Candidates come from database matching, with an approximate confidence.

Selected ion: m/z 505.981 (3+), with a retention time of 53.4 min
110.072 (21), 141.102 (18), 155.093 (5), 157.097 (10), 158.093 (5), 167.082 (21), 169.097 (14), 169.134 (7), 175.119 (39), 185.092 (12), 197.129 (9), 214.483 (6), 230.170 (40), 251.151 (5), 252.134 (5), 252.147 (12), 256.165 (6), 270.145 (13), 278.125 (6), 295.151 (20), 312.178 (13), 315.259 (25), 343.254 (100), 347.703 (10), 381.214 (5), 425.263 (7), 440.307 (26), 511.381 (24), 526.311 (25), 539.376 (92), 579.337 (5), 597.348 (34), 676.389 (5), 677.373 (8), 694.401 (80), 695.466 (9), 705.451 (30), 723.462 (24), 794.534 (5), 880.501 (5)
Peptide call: (tmt)-LPVPSVPATIHR
Confidence: high
PTMs: a TMT 6/10/11-plex tag on the N-terminus
Molecular formula: C67[13C]4H119N18[15N]O17
Calculated mass: 1514.9136 Da
Cleavages seen: 11 of 11
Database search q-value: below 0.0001
Precursor neutral mass: 1514.921 Da
Residues whose order the peaks leave open: none
Assigned peaks: 343.254 is b(1), 539.376 is b(3), 694.401 is y(6), 230.170 is whole tag, 175.119 is y(1), 597.348 is y(5), 705.451 is b(5)-H2O, 440.307 is b(2), 315.259 is a(1), 526.311 is y(4), 723.462 is b(5), 511.381 is a(3), 110.072 is immonium H, 167.082 is internal-PS-H2O, 295.151 is y(2)-NH3, 141.102 is internal-PA-CO, 169.097 is internal-PA, 312.178 is y(2), 270.145 is internal-PAT, 185.092 is internal-PS, 157.097 is internal-PS-CO, 347.703 is y(6)++, 197.129 is internal-PV, 695.466 is a(5), 677.373 is y(6)-NH3, 425.263 is y(3), 169.134 is internal-PV-CO, 381.214 is internal-PVPS, 158.093 is y(1)-NH3, 579.337 is y(5)-H2O, 252.134 is internal-PAT-H2O, 676.389 is y(6)-H2O, 251.151 is internal-IH, 880.501 is y(8)

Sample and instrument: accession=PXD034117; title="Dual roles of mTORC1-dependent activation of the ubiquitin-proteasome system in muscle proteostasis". The specimen is from Mus musculus. Recorded for this sample: material: skeletal muscle. Proteins were digested with trypsin. MS used: Q Exactive HF.